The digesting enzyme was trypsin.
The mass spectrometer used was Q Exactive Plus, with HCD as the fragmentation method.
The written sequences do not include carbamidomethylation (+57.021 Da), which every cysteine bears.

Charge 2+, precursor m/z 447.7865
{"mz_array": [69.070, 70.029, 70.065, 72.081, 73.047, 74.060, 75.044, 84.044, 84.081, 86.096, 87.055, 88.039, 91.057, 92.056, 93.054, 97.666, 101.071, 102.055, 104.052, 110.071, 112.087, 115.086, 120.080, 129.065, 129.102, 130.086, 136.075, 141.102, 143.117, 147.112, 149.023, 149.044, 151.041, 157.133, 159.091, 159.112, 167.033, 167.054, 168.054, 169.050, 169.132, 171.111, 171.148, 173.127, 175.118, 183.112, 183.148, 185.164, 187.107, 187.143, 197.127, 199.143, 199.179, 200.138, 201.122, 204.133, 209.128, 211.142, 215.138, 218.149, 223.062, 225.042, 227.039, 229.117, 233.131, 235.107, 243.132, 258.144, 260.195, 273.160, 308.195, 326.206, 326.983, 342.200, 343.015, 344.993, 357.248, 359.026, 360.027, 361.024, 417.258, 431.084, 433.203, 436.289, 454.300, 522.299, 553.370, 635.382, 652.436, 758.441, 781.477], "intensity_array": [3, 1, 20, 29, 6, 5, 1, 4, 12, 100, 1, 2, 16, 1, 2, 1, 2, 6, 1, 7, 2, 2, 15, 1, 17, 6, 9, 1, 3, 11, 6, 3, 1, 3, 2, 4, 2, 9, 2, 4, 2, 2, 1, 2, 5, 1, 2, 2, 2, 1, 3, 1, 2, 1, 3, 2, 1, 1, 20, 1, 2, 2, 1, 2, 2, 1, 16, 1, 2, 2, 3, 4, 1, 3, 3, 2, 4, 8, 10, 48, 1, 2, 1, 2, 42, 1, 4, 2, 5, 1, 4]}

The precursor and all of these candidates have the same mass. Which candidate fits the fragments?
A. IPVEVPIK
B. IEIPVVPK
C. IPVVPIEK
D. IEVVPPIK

(D)

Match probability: 99%
Explained peaks:
147.112: y1
260.195: y2
357.248: y3
454.300: y4
553.370: y5
652.436: y6
781.477: y7
243.132: b2
342.200: b3
129.102: y1-H2O
130.086: y1-NH3
436.289: y4-H2O
215.138: a2
169.132: internal-VP-CO
171.148: internal-VV-CO
183.148: internal-PI-CO
197.127: internal-VP
199.143: internal-VV
201.122: internal-EV-CO
211.142: internal-PI
229.117: internal-EV
308.195: internal-PPI
70.065: imm. P
72.081: imm. V
84.044: imm. E-H2O
84.081: imm. K-NH3
86.096: imm. L/I
102.055: imm. E